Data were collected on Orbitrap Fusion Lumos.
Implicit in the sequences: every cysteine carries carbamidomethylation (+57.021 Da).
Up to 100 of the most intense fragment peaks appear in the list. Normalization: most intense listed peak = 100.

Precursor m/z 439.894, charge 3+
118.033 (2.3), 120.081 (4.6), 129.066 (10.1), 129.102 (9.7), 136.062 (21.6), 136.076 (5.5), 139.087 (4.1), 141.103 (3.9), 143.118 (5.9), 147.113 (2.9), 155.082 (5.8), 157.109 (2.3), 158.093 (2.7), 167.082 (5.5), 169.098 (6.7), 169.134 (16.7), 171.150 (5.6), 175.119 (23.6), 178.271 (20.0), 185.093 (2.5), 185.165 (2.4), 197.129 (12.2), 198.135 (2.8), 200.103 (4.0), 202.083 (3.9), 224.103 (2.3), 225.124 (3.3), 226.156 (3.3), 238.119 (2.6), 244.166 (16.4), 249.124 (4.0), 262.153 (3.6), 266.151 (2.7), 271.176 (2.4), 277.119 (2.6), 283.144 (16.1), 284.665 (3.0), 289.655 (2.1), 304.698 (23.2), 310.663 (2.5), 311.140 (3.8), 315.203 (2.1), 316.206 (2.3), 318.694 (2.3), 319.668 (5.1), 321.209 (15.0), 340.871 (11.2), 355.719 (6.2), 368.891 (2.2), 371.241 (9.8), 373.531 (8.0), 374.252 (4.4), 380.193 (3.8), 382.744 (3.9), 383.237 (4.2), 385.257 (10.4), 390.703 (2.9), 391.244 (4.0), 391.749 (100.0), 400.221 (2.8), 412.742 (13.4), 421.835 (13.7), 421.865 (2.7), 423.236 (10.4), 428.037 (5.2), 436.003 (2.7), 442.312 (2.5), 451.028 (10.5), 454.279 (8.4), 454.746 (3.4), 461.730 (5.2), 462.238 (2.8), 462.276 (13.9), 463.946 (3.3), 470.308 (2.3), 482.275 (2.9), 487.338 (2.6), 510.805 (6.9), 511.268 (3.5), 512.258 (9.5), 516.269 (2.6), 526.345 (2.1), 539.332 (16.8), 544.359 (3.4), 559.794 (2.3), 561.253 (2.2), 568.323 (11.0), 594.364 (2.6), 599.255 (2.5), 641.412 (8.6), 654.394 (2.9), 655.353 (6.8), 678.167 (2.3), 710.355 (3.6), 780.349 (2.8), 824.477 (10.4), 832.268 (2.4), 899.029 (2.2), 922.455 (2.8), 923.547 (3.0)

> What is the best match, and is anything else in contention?
AGAPVGGS(+79.97)PGLAKR
P(correct): 0.99

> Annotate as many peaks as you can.
129.066 b2
157.109 y1-H2O
158.093 y1-NH3
175.119 y1
200.103 b3
321.209 y6 2+
355.719 y7-H3PO4 2+
373.531 y11 3+
374.252 y3
412.742 y9-H3PO4 2+
461.730 y9 2+
462.238 y9 2+ isotope
462.276 y10-H3PO4 2+
470.308 y4-NH3
487.338 y4
510.805 y11-H3PO4 2+
511.268 y10 2+
544.359 y5
559.794 y11 2+
641.412 y6
824.477 y9-H3PO4
922.455 y9
923.547 y10-H3PO4